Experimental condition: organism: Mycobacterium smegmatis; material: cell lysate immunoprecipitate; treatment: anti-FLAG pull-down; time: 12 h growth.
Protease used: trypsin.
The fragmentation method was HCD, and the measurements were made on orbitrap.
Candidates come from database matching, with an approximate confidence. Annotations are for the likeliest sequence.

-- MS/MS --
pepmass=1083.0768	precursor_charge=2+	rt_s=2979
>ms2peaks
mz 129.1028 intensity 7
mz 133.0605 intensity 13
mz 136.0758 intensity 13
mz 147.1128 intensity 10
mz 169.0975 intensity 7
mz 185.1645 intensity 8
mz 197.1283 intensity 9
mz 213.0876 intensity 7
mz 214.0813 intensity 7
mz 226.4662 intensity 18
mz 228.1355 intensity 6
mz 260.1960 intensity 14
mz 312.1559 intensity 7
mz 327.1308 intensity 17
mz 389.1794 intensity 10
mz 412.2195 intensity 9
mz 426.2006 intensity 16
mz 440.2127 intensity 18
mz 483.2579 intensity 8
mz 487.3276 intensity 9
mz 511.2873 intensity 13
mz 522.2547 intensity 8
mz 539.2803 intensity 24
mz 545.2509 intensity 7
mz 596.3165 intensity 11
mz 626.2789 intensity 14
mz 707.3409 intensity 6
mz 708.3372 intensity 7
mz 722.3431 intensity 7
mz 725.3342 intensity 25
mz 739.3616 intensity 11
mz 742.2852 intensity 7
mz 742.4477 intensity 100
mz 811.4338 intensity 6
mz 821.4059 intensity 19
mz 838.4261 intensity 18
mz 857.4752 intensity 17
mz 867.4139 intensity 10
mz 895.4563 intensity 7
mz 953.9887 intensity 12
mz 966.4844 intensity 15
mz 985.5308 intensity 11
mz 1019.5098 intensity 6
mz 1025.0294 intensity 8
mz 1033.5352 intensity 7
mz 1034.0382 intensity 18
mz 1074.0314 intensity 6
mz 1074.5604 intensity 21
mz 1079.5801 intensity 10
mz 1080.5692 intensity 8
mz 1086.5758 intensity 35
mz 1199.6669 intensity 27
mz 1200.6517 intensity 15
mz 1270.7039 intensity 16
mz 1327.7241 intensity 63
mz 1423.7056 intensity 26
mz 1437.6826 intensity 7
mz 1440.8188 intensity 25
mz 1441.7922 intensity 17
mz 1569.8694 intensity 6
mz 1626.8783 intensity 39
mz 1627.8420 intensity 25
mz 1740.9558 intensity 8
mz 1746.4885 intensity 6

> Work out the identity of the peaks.
742.4477 → y7+
1327.7241 → y13+
1626.8783 → y16+
1086.5758 → y10+
1199.6669 → y11+
1423.7056 → b14+
725.3342 → b7+
1440.8188 → y14+
539.2803 → b5+
1074.5604 → parent-NH3++
821.4059 → b8-NH3+
838.4261 → b8+
440.2127 → int. PDNL
857.4752 → y8+
327.1308 → int. PDN
1270.7039 → y12+
426.2006 → b4+
966.4844 → b10+
626.2789 → int. PDNLGE
260.1960 → y2+
511.2873 → a5+
985.5308 → y9+
147.1128 → y1+
1079.5801 → b11+
487.3276 → y4+
197.1283 → b2+
522.2547 → b5-NH3+
483.2579 → int. PSANI
1025.0294 → y20-NH3++
895.4563 → b9+
213.0876 → int. PD
312.1559 → b3+
1033.5352 → y20++
129.1028 → y1-H2O+
228.1355 → int. NL
1569.8694 → y15+
707.3409 → b7-H2O+

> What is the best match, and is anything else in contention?
- VPDNLGELGALTQDPSANIIK - 0.99

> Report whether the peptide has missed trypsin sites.
Missed cleavages: none.

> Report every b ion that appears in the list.
b2, b3, b4, b5, b7, b8, b9, b10, b11 and b14.

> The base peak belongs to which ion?
Peak at m/z 742.4477, assigned y7+: the last 7 residues (PSANIIK), charge 1+.

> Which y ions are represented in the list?
y1, y2, y4, y7, y8, y9, y10, y11, y12, y13, y14, y15, y16 and y20.